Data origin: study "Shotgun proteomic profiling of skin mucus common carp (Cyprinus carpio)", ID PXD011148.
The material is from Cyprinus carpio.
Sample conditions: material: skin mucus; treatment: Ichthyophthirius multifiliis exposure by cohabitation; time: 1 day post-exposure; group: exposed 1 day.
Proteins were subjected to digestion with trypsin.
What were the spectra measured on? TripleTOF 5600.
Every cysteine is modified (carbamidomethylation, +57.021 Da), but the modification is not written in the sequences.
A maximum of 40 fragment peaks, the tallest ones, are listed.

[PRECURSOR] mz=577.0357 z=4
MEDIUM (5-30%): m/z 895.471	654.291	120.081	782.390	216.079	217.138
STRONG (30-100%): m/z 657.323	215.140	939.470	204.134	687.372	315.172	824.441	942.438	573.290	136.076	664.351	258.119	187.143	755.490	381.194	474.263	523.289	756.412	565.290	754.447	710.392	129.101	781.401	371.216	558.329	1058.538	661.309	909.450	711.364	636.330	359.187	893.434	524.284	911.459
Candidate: KHDIYVCMISYAHNVAAQGK [0.99]
Mods: only the fixed ones
Chemical formula: C101H157N29O29S2
Calculated mass: 2304.1143 Da
Backbone bonds with an ion: 10 of 19
Labelled peaks: 204.134 -> y2 | 474.263 -> y5 | 687.372 -> y7 | 824.441 -> y8 | 895.471 -> y9 | 1058.538 -> y10 | 573.290 -> y11++ | 381.194 -> b3 | 657.323 -> b5 | 756.412 -> b6 | 129.101 -> y1-H2O | 315.172 -> y3-NH3 | 136.076 -> imm Y